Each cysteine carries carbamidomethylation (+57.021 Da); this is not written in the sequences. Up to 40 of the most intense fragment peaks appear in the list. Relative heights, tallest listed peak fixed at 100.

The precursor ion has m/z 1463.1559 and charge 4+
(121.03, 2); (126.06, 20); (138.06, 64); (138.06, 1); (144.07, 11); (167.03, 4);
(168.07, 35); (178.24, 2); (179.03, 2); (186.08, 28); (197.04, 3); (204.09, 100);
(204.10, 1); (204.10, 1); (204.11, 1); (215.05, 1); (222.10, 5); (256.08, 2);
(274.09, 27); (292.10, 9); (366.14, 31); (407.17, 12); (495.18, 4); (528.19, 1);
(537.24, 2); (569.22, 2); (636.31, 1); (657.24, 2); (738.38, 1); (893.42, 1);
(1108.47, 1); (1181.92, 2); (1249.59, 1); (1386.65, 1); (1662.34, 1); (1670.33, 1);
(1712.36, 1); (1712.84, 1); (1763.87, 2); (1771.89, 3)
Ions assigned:
138.06,ox HexNAc fragment
144.07,ox HexNAc fragment
168.07,ox HexNAc-2H2O
186.08,ox HexNAc-H2O
204.09,ox HexNAc
366.14,ox HexHexNAc
528.19,ox Hex2HexNAc
537.24,y5
636.31,y6
738.38,b7
893.42,y8
1249.59,y11
1386.65,y12
1670.33,Y0^2+
1771.89,Y1^2+
Interpretation: VPNNALEGLENLTALYLQHNEIQEVGSSMR plus an N-glycan near 2508 Da; its composition is open, taking the precursor as the M+2 isotope peak
Confidence: 90%
Precursor neutral mass: 5848.594 Da

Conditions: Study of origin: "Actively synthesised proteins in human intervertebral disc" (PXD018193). Material from Homo sapiens was analysed. The digestion used trypsin. The peptide ions were fragmented by HCD; the mass spectrometer was Orbitrap Fusion Lumos.